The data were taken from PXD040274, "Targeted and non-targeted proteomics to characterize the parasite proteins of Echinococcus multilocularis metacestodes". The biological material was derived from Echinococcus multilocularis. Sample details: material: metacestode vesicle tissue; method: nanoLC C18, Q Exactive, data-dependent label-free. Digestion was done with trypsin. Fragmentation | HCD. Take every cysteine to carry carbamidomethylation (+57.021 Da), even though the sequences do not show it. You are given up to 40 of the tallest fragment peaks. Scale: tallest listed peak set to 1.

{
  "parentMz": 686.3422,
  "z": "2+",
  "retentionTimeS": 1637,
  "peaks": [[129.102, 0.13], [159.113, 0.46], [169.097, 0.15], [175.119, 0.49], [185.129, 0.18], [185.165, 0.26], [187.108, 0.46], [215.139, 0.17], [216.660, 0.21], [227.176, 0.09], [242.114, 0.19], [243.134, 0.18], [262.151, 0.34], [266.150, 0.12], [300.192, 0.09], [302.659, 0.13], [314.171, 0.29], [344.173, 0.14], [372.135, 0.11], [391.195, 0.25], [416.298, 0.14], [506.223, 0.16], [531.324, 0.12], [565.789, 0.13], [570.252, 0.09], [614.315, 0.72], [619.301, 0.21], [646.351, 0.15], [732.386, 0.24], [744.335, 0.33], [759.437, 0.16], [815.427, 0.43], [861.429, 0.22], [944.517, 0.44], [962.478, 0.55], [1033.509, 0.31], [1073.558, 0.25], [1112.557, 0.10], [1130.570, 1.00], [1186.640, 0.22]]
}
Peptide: SGPPATEILDESR
Match confidence: near certain, 99%
Error: +1.5 ppm
Intensity explained: 54%
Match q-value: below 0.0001
Source protein: Protein disulfide-isomerase (EmuJ_001022300, A0A068YGS7)
Organism: Echinococcus multilocularis
Order taken from the database: S1-G2
Fragment matches: int. PA 169.097; y1 175.119; int. EI-CO 215.139; int. IL 227.176; b3 242.114; int. EI 243.134; y2 262.151; int. PPA 266.150; y3 391.195; y4 506.223; y10^2 565.789; y11^2 614.315; y5 619.301; y6 732.386; y7 861.429; y8 962.478; y9 1033.509; y10-H2O 1112.557; y10 1130.570
Further peaks fit a co-eluting peptide: SVLEGQLDDLKR/2 at m/z 686.88, with b2 187.108; b3 300.192; y3 416.298; y4 531.324; y5 646.351; y6 759.437; y8 944.517; y9 1073.558; y10 1186.640